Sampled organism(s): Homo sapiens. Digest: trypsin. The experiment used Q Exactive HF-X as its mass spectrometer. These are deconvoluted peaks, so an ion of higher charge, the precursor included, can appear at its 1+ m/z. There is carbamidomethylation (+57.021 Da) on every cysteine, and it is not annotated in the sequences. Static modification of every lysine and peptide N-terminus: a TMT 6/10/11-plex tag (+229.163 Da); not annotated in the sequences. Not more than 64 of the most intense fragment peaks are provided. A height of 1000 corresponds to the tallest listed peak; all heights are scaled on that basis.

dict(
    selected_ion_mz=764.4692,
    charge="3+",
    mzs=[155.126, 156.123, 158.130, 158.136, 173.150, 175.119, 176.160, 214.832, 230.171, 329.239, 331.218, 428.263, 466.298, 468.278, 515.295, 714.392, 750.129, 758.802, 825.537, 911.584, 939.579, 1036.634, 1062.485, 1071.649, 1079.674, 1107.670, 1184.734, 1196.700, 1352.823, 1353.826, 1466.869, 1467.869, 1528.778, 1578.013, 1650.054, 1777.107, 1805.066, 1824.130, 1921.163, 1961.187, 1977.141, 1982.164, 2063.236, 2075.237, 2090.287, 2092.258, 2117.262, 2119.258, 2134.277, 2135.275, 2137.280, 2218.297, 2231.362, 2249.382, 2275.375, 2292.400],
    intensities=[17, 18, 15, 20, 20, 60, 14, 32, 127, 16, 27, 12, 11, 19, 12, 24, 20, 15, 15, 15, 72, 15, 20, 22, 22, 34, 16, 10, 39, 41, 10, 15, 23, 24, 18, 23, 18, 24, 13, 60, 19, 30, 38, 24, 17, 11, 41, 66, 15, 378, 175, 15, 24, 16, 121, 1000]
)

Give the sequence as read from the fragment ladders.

Neutral precursor mass: 2290.386 Da, from m/z 764.4692 at charge 3+.

y-ion ladder, read starting at the C-terminus, from H2O plus a proton (19.018):
y1 175.119: +156.101 = R
y? 428.263: +253.144 = a gap consistent with P + R
y? 515.295: +87.032 = S
y? 714.392: +199.097 = a gap consistent with A + Q
y? 1071.649: +357.257 = K(+229.16)
y? 1184.734: +113.085 = L/I
y? 1352.823: +168.089 = a gap consistent with A + P
y? 1466.869: +114.046 = N
y? 1824.130: +357.261 = K(+229.16)
y? 1961.187: +137.057 = H
Intact peptide (MH+) less the final y ion: 330.21 = T with the terminal +229.16

The b series is read from the N-terminus and starts from a proton (1.007):
b1 331.218: +330.211 = T with the terminal +229.16
b2 468.278: +137.060 = H
b3 825.537: +357.259 = K(+229.16)
b4 939.579: +114.042 = N
b5 1036.634: +97.055 = P
b6 1107.670: +71.036 = A
b8 1578.013: +470.343 = a gap consistent with K(+229.16) + L/I
b10 1777.107: +199.094 = a gap consistent with A + Q
b12 1921.163: +144.056 = a gap consistent with G + S
Last b ion to MH+ minus water: 352.22 = a gap of unknown composition

From b 1921.163, y 428.263 and the neutral mass: 57.03 = G
From b 1921.163, y 175.119 and the neutral mass: 196.12 = a gap consistent with P + V

Combined: THKNPALK[gap 199.094]SG[gap 196.12]R. These steps give only the mass of each gap. Leu and Ile weigh the same, so both are written L.

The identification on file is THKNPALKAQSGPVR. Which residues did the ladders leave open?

Gap 199.094 -> AQ (199.096)
Gap 196.12 -> PV (196.121)
Its calculated mass is 2290.384 Da, and the precursor gives 2290.386.

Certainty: firm
Assignments:
175.12	y1
230.17	whole tag
331.22	b1
428.26	y4
468.28	b2
515.30	y5
714.39	y7
758.80	parent-NH3+++
825.54	b3
911.58	a4
939.58	b4
1036.63	b5
1071.65	y8
1079.67	a6
1107.67	b6
1184.73	y9
1352.82	y11
1353.83	y11 13C
1466.87	y12
1467.87	y12 13C
1578.01	b8
1777.11	b10
1824.13	y13
1921.16	b12
1961.19	y14